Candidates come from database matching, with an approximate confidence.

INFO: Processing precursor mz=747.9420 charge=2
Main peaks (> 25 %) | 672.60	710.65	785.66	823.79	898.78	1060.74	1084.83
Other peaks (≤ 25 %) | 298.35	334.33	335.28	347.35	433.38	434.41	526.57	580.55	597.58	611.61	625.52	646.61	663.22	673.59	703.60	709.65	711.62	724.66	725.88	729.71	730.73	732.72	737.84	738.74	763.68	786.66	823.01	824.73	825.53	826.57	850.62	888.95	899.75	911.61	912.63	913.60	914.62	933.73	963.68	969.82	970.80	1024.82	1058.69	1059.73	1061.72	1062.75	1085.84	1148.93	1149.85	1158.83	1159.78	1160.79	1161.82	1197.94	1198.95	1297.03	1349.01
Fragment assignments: y3 +AEK = 347.35 | y6 +PEV = 672.60 | y7 +L = 785.66 | y8 +L = 898.78 | y9 +A = 969.82 | y10 +D = 1084.83 | y11 +I = 1197.94 | y12 +V = 1297.03 | b3 +VVV = 298.35 | b5 +ID = 526.57 | b6 +A = 597.58 | b7 +L = 710.65 | b8 +L = 823.79 | b11 +PEV = 1148.93 | b13 +AE = 1349.01 | b6-NH3 = 580.55 | y6 isotope = 673.59 | b7 isotope = 711.62 | y7 isotope = 786.66 | b8 isotope = 824.73 | y8 isotope = 899.75 | y9 isotope = 970.80 | y10 isotope = 1085.84 | y11 isotope = 1198.95
Candidate peptides:
1. VVVIDALLPEVAEK | 0.99
Modifications: none
Calculated mass: 1493.8705 Da
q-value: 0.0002
Order not fixed by the main ion series: P9-V11, A12-E13

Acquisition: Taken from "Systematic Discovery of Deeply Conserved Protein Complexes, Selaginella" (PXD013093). Organism of origin: Selaginella moellendorffii. The sample: run type: fraction series; material: green tissue; extract: native protein extract, size exclusion chromatography; fraction: SEC fraction 23. The proteins underwent trypsin digestion. MS/MS acquired on Orbitrap Fusion Lumos. The fragment scans are low resolution (about ±0.5 m/z).